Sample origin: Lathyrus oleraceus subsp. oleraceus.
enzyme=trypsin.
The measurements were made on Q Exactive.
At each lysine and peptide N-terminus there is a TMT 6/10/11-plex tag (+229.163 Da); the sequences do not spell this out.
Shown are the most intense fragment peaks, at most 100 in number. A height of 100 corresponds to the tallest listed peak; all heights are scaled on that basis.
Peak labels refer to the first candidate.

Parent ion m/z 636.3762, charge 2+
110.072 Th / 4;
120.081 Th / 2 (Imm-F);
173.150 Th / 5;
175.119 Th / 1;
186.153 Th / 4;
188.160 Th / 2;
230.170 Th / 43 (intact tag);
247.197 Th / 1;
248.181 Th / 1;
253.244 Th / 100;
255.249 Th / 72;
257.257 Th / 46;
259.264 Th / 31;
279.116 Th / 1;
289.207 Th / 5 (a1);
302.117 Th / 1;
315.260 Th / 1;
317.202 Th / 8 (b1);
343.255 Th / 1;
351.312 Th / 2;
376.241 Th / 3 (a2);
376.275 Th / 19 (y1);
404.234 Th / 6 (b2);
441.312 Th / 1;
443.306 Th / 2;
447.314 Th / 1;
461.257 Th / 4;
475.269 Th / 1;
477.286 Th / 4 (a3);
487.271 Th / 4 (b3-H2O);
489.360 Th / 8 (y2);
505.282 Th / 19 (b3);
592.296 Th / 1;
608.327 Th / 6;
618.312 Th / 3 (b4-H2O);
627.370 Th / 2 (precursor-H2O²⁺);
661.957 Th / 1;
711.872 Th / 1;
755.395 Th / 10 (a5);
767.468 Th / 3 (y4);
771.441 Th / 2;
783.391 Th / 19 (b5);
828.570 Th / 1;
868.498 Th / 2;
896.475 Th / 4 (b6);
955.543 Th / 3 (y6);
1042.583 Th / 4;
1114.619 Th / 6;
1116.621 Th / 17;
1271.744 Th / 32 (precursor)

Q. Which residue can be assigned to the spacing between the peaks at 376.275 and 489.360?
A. Delta = 113.085; match: leucine or isoleucine (L/I) (residue mass 113.084).

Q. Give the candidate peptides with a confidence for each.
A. SSTMFIK 95%

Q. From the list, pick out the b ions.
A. b1, b2, b3, b5 and b6.